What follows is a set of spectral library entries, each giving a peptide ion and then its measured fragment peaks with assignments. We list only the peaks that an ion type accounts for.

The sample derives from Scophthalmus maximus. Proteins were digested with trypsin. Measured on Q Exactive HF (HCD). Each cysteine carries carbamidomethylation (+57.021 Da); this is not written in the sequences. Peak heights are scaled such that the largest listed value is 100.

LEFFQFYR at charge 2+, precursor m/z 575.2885
120.081 41 F immonium
136.075 10 Y immonium
158.092 2 y1-NH3
175.119 14 y1
215.139 58 a2
243.134 48 b2
267.149 12 FF-CO internal
276.134 3 FQ internal
295.143 3 FF internal
338.184 6 y2
372.179 2 y5-NH3++
380.693 2 y5++
390.204 6 b3
423.203 4 FFQ internal
468.228 3 y3-NH3
485.252 16 y3
595.302 2 y4-H2O
596.285 5 y4-NH3
613.309 35 y4
743.359 2 y5-NH3
760.378 42 y5
890.421 4 y6-NH3
907.446 100 y6
1018.475 6 y7-H2O
1036.488 29 y7
Reliability: 99%

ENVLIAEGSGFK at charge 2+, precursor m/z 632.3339
120.081 26 F immonium
129.102 15 y1-H2O
147.113 13 y1
226.082 24 b2-H2O
244.093 60 b2
325.151 31 b3-H2O
343.161 38 b3
438.237 20 y4
456.248 10 b4
495.254 21 y5
623.824 6 precursor-NH3++
624.297 22 y6
695.336 100 y7
808.419 86 y8
921.503 68 y9
1020.573 18 y10
Reliability: 99%

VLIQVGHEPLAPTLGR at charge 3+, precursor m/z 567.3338
110.071 38 H immonium
175.119 30 y1
185.165 97 a2
213.159 79 b2
272.166 46 y5++
324.129 15 GHE internal
543.326 96 y5
574.317 16 y11++
614.366 28 y6
623.849 21 y12++
678.876 20 y13-H2O++
679.369 46 y13-NH3++
687.871 14 y13++
744.419 62 y14++
824.497 100 y8
876.496 25 b8
953.545 24 y9
955.542 19 b9-H2O
1147.610 13 y11
Reliability: 99%